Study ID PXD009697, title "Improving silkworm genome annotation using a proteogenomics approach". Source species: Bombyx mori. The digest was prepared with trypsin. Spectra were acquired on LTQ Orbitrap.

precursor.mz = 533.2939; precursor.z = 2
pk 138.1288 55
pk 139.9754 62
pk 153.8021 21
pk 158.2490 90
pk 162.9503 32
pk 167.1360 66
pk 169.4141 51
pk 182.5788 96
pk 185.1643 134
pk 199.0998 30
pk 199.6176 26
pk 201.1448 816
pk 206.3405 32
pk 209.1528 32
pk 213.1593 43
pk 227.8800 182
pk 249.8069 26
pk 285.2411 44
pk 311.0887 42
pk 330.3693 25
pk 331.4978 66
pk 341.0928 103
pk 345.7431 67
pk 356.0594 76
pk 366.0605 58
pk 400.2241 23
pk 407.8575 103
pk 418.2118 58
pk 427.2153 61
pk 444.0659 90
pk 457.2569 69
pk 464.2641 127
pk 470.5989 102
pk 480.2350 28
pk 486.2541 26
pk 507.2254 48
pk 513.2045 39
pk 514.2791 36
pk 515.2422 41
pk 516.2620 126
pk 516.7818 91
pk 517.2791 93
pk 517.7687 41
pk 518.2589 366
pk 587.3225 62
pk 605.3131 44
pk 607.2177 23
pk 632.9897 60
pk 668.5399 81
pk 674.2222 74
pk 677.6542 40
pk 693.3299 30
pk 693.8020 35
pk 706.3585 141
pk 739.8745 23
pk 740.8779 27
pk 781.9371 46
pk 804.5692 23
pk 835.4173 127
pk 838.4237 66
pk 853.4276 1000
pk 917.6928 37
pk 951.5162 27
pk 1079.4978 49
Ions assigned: 605.3131 [y(5)+] | 706.3585 [y(6)+ +T] | 853.4276 [y(7)+ +F] | 427.2153 [y(7)++] | 213.1593 [b(2)+ +VI] | 835.4173 [y(7)-H2O+] | 418.2118 [y(7)-H2O++] | 185.1643 [a(2)+]
Plausible peptides:
1) VIFTEQ[Deamidated]TVK	25%